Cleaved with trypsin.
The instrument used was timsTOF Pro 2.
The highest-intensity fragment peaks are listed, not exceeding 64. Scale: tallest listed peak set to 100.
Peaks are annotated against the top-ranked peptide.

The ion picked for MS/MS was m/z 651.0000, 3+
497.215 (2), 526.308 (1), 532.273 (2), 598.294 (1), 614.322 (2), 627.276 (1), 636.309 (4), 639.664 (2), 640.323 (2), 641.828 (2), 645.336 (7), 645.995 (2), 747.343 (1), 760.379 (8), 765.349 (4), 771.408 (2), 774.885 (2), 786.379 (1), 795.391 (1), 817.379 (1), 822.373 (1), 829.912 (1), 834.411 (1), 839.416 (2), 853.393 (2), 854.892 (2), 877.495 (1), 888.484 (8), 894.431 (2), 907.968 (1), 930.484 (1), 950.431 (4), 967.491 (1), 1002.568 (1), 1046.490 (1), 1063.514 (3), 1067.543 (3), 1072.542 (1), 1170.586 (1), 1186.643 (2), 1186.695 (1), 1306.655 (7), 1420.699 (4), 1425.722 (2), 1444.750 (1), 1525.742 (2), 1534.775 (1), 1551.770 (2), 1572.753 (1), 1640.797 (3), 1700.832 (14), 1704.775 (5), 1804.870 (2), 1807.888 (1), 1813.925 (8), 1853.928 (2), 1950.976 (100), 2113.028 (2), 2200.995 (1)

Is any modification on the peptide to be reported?
No modification to report.

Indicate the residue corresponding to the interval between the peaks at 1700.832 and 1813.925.
A residue mass of 113.084, that of leucine or isoleucine (L/I), matches the observed gap of 113.093.

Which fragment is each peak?
- parent, 1950.976
- y14, 1700.832
- y6, 760.379
- y15, 1813.925
- y7, 888.484
- b11, 1306.655
- b8, 950.431
- b6, 765.349
- b5, 636.309
- b9, 1063.514
- b15, 1804.870
- y10, 1186.643
- b13++, 774.885
- y4, 532.273
- y12-H2O, 1425.722
- b15-NH3++, 894.431
- b6-H2O, 747.343
- b7, 822.373
- b14-H2O++, 829.912
- b9-NH3, 1046.490

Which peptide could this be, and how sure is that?
HLEQQEGQLKDLEQQK [99%]

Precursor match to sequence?
Calculation gives m/z 651.0008, hence an error of -1.3 ppm.